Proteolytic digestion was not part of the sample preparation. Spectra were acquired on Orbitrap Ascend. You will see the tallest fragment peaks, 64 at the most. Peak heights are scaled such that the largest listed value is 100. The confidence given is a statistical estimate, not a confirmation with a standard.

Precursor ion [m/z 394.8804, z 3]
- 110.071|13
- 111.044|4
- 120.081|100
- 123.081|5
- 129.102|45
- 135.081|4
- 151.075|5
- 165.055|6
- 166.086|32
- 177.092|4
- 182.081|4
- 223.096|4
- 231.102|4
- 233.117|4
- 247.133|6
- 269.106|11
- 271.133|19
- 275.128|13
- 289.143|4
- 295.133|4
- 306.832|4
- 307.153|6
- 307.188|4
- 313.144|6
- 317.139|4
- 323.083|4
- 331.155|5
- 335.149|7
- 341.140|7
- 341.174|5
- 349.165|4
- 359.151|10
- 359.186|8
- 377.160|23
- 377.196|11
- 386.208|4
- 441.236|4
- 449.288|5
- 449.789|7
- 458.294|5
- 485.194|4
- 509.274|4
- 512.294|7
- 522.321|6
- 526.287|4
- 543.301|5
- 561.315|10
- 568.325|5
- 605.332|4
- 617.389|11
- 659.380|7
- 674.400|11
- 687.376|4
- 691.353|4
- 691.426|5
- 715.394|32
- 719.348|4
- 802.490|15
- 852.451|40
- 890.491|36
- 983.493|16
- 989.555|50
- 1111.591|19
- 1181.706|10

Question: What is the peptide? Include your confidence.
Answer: AKMHFRFVF [99%]

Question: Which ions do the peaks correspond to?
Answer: 120.08 (immonium F) | 852.45 (y6) | 166.09 (y1) | 715.39 (y5) | 1111.59 (y8) | 983.49 (y7) | 110.07 (immonium H) | 568.33 (y4) | 441.24 (internal HFR) | 386.21 (b6^2) | 509.27 (b8^2)